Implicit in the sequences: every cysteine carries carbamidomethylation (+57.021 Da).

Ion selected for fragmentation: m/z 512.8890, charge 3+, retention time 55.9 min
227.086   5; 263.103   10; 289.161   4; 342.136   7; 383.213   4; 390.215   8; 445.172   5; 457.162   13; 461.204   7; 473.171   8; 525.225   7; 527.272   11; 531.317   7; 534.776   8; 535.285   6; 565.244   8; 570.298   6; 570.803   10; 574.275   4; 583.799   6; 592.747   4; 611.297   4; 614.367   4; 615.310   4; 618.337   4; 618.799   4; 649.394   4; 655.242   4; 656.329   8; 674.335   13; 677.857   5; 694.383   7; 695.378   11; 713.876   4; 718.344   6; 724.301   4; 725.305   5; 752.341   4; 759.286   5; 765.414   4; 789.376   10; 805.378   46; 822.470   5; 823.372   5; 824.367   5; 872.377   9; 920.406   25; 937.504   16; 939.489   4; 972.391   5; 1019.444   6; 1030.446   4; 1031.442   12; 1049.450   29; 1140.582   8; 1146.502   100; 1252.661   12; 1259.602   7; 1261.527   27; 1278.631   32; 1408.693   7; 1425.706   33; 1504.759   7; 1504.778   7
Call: AGFDPEDMFHTNR
P(correct): 0.99
Theoretical neutral mass: 1535.6463 Da | Matched intensity: 48% | Cleavages seen: 9 of 12 | Neutral mass: 1535.645 Da
Interpreted peaks: 1146.502: y(9), 805.378: y(6), 1049.450: y(8), 1261.527: y(10), 920.406: y(7), 674.335: y(5), 1031.442: y(8)-18, 527.272: y(4), 263.103: internal-FD, 390.215: y(3), 565.244: y(9)-17^2, 656.329: y(5)-18, 473.171: internal-PEDM, 525.225: y(8)^2, 724.301: y(12)-18^2, 289.161: y(2)

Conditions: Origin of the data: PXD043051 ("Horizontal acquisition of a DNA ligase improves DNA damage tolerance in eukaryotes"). Origin (species): Adineta vaga. Sample conditions: material: whole animal soluble protein extract. Proteolytic enzyme: trypsin. Instrument: timsTOF Pro.